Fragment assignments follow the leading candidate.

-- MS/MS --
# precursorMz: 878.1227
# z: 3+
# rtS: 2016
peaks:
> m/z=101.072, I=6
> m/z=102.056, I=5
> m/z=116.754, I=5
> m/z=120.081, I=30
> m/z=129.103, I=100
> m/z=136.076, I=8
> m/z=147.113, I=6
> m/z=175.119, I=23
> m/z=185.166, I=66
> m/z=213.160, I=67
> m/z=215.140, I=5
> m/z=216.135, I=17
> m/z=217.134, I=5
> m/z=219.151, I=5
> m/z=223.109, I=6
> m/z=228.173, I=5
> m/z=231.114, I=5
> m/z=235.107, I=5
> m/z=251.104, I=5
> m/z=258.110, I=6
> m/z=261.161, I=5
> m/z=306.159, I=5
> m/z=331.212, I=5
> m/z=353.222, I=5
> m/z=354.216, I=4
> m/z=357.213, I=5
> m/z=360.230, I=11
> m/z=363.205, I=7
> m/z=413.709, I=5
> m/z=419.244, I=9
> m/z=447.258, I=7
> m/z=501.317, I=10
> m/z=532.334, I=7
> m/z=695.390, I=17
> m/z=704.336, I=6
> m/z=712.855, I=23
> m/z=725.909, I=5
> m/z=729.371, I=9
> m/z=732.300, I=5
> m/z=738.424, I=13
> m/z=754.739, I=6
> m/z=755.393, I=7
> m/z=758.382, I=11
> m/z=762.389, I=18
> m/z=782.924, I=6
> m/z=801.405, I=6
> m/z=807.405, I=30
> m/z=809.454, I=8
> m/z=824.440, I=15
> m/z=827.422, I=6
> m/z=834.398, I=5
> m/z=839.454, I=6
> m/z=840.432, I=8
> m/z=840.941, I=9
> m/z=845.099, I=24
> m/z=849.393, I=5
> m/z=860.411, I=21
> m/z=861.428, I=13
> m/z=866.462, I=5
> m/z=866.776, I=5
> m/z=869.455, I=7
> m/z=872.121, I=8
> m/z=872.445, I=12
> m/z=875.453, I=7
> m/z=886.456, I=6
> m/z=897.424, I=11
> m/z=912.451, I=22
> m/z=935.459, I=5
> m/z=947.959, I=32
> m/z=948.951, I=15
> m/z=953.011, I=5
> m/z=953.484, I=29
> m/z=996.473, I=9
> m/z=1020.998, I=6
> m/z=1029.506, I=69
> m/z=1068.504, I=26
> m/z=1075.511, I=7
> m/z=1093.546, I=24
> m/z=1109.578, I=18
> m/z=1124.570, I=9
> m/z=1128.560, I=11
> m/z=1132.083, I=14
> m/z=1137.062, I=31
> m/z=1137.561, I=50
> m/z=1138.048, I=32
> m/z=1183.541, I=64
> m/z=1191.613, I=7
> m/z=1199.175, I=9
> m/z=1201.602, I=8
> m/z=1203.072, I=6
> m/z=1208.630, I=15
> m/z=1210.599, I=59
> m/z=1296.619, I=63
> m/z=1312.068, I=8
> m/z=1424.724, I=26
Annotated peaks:
y17++: 1029.506
b2: 213.160
a2: 185.166
y9: 1183.541
y10: 1296.619
y20++: 1210.599
y19++ isotope: 1137.561
y16++: 947.959
y19++: 1137.062
y6-NH3: 807.405
imm. F: 120.081
y7: 953.484
y11: 1424.724
y8: 1068.504
y18++: 1093.546
y21+++: 845.099
y11++: 712.855
y1: 175.119
y15++: 912.451
y12++: 762.389
b10: 1109.578
y5: 695.390
int(SK): 216.135
b11: 1208.630
y6: 824.440
b6: 738.424
parent-NH3+++: 872.445
y19+++: 758.382
y19-NH3++: 1128.560
b3: 360.230
y3: 419.244
parent-H2O+++: 872.121
y20-H2O++: 1201.602
imm. Y: 136.076
b7: 809.454
b15++: 840.432
b4: 447.258
y4: 532.334
b11-NH3: 1191.613
int(FSK): 363.205
b14++: 782.924
y11-NH3++: 704.336
y17-NH3++: 1020.998
int(VK): 228.173
y7-H2O: 935.459
int(FS): 235.107
int(EVK): 357.213
b8: 866.462
int(LF): 261.161
imm. E: 102.056
y2: 306.159
Likeliest peptide: VLFSKYAGNEVKIDDEEYLIMR
ID confidence: firm, 99%
Competing matches: none found
Elemental formula: C119H186N28O37S
Theoretical neutral mass: 2631.3254 Da
Mass error: +7.9 ppm
Backbone bonds with an ion: 20 of 21
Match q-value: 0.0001

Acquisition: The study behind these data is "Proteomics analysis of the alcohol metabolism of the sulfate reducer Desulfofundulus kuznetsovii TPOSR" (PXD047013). The sample was prepared from Desulfofundulus sp. TPOSR. Experimental condition: strain: TPOSR (DSM 110707); genome: GCF_011393055.1; material: cells; treatment: lactate (20 mM) as electron donor; time: mid-exponential phase. The digestion used trypsin. The fragmentation method was HCD, and the measurements were made on Orbitrap Exploris 480.